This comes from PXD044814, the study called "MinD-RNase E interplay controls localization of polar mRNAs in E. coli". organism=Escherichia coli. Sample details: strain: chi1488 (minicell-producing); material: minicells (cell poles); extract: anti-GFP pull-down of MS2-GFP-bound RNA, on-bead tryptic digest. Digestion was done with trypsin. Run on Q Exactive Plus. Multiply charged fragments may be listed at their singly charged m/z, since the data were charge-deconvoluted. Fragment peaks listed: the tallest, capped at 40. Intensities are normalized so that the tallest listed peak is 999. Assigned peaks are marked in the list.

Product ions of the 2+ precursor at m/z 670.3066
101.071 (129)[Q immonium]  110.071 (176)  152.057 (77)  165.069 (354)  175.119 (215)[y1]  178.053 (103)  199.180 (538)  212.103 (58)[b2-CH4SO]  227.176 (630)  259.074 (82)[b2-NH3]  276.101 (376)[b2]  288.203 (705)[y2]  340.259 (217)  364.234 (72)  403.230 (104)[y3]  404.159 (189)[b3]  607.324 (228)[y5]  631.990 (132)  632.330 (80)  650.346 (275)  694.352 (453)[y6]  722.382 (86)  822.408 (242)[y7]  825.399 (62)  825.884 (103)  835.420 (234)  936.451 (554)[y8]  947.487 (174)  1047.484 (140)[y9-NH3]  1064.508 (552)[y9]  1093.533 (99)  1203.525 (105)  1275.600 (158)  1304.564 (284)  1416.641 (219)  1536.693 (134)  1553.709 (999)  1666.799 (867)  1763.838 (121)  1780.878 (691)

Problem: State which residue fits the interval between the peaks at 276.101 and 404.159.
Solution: The spacing comes out at 128.058. That corresponds to glutamine (Q), residue mass 128.059.

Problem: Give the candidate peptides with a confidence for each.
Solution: M(ox)QQNQSGFDLR - 99%

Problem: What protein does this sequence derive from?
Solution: Putative periplasmic trehalase (treA, Q8XDH7), residues 77 to 87.

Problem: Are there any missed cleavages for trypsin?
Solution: No, none.